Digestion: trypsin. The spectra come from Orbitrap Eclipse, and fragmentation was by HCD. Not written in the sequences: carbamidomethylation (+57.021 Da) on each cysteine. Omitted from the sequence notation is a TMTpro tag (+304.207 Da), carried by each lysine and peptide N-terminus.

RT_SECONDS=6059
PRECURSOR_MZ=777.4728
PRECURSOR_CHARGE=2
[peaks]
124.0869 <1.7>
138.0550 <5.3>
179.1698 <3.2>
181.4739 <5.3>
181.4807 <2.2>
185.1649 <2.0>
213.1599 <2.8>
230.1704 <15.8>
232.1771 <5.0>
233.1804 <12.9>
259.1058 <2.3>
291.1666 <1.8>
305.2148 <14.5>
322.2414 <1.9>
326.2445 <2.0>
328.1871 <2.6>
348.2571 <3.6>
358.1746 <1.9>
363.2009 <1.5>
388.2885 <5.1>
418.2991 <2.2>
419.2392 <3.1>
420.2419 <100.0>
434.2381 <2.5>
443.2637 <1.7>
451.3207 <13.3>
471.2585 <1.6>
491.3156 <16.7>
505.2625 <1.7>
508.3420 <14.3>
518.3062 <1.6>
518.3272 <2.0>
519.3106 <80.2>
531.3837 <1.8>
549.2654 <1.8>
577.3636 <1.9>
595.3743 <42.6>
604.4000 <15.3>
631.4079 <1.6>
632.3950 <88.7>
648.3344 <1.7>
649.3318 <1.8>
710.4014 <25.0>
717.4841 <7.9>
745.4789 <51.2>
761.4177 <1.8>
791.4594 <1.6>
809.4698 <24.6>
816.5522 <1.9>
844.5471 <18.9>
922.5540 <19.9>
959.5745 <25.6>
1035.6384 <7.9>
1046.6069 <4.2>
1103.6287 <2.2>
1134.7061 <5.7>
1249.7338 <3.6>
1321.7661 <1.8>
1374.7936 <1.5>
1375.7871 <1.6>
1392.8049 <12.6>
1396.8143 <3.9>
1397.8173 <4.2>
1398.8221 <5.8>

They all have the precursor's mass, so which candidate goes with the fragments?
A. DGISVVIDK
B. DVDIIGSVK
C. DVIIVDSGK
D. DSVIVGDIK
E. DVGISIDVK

The answer is DVIIVDSGK, option C. Matches among the b and y ions: 4 for A, 7 for B, 17 for C, 4 for D and 7 for E.

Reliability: 99%
Fragment annotation: 185.1649 -> internal VI-CO; 213.1599 -> internal VI; 305.2148 -> cleaved tag; 326.2445 -> internal VII; 328.1871 -> internal IVD; 420.2419 -> b1; 451.3207 -> y1; 491.3156 -> a2; 508.3420 -> y2; 518.3272 -> y7++; 519.3106 -> b2; 577.3636 -> y3-H2O; 595.3743 -> y3; 604.4000 -> a3; 632.3950 -> b3; 710.4014 -> y4; 717.4841 -> a4; 745.4789 -> b4; 791.4594 -> y5-H2O; 809.4698 -> y5; 816.5522 -> a5; 844.5471 -> b5; 922.5540 -> y6; 959.5745 -> b6; 1035.6384 -> y7; 1046.6069 -> b7; 1103.6287 -> b8; 1134.7061 -> y8